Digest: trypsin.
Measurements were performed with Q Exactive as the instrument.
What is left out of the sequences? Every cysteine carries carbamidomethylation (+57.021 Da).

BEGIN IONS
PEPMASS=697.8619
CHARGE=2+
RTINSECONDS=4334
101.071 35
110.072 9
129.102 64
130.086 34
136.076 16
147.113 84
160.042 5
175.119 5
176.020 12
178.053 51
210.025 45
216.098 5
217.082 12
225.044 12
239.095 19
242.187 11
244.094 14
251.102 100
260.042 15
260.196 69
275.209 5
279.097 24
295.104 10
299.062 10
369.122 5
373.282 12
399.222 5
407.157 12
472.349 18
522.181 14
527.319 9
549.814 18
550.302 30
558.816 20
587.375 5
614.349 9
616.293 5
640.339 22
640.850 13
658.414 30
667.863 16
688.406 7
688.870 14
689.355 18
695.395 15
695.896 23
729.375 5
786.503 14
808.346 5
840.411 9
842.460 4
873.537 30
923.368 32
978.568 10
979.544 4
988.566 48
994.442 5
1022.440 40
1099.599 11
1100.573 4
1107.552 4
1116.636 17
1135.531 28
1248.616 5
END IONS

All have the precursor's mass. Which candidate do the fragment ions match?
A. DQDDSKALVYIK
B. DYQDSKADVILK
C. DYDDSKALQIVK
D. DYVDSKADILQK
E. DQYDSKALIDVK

B - DYQDSKADVILK. Matched b and y ions stand at 6 for A, 20 for B, 6 for C, 6 for D and 12 for E.

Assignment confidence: 99%
Labelled peaks: 101.071 [Imm-Q], 129.102 [y1-H2O], 130.086 [y1-NH3], 136.076 [Imm-Y], 147.113 [y1], 216.098 [internal QD-CO], 242.187 [y2-H2O], 244.094 [internal QD], 251.102 [a2], 260.196 [y2], 279.097 [b2], 373.282 [y3], 399.222 [internal ADVI], 407.157 [b3], 472.349 [y4], 522.181 [b4], 549.814 [y10-H2O^2+], 550.302 [y10-NH3^2+], 558.816 [y10^2+], 587.375 [y5], 616.293 [b11-NH3^2+], 640.339 [y11^2+], 658.414 [y6], 689.355 [p-NH3^2+], 786.503 [y7], 808.346 [b7], 873.537 [y8], 923.368 [b8], 988.566 [y9], 994.442 [a9], 1022.440 [b9], 1099.599 [y10-NH3], 1116.636 [y10], 1135.531 [b10], 1248.616 [b11]